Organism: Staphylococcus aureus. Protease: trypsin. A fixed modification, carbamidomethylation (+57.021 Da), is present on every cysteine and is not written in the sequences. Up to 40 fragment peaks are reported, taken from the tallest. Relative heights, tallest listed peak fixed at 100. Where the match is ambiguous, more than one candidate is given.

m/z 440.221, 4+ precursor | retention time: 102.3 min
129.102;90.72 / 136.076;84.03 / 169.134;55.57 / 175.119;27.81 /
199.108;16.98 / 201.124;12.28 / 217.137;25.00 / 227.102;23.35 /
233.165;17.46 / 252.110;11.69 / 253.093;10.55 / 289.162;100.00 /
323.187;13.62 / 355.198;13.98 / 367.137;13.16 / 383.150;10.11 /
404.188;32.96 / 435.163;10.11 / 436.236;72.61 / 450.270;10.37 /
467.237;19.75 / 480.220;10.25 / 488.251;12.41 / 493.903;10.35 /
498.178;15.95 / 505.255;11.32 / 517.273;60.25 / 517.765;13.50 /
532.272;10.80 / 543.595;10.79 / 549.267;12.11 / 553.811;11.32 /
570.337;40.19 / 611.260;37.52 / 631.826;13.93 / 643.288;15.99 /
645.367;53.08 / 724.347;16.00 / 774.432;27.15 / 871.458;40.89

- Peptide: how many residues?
  Residues: 14.

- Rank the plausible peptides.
    LMNHDLYPEKIDNR - 99%

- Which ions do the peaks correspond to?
  136.076,immonium Y
175.119,y1
199.108,internal PE-28
217.137,a2
227.102,internal PE
252.110,internal NH
253.093,internal HD
289.162,y2
323.187,y5^2+
355.198,internal PEK
367.137,internal NHD
383.150,internal MNH
404.188,y3
436.236,y7^2+
467.237,y11^3+
480.220,internal NHDL
498.178,internal MNHD
505.255,y12^3+
517.273,y4
517.765,y8^2+
611.260,b5
631.826,y10^2+
645.367,y5
724.347,b6
871.458,y7